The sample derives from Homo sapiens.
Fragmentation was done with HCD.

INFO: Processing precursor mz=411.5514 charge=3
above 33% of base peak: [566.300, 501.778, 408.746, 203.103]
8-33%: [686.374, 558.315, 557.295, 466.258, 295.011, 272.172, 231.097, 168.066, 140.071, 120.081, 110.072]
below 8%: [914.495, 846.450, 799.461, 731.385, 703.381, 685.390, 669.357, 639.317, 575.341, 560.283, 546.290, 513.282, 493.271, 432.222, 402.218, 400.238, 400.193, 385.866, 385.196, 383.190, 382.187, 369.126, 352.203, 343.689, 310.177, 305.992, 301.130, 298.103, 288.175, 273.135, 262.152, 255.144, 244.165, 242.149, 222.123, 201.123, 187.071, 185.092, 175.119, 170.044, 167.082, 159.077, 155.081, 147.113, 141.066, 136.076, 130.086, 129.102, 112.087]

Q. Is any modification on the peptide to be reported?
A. No, there is none to report.

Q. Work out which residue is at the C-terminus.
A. R (arginine).

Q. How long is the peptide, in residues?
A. 10 residues in total.

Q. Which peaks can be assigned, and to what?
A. {"175.119": "y1 +R", "272.172": "y2 +P", "575.341": "y4 +FR", "288.175": "y4^2", "352.203": "y5^2 +Q", "408.746": "y6^2 +L", "466.258": "y7^2 +D", "501.778": "y8^2 +A", "566.300": "y9^2 +E", "231.097": "b2 +TE", "255.144": "y2-NH3", "558.315": "y4-NH3", "686.374": "y5-NH3", "343.689": "y5-NH3^2", "799.461": "y6-NH3", "557.295": "y9-H2O^2", "203.103": "a2", "159.077": "internal-AD-CO", "187.071": "internal-AD", "242.149": "internal-LQ", "112.087": "immonium R-NH3", "120.081": "immonium F"}

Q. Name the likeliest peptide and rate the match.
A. TEADLQFRPR [99%]

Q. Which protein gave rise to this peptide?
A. 26S proteasome non-ATPase regulatory subunit 3 (PSMD3, O43242), residues 141 to 150.

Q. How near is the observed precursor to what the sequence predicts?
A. Error in ppm: +1.2 (calculated m/z 411.5509).

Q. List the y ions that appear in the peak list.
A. y1, y2, y4, y5, y6, y7, y8 and y9.

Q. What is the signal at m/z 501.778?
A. At m/z 501.778 the ion is y8^2, which denotes the last 8 residues (ADLQFRPR), charge 2+.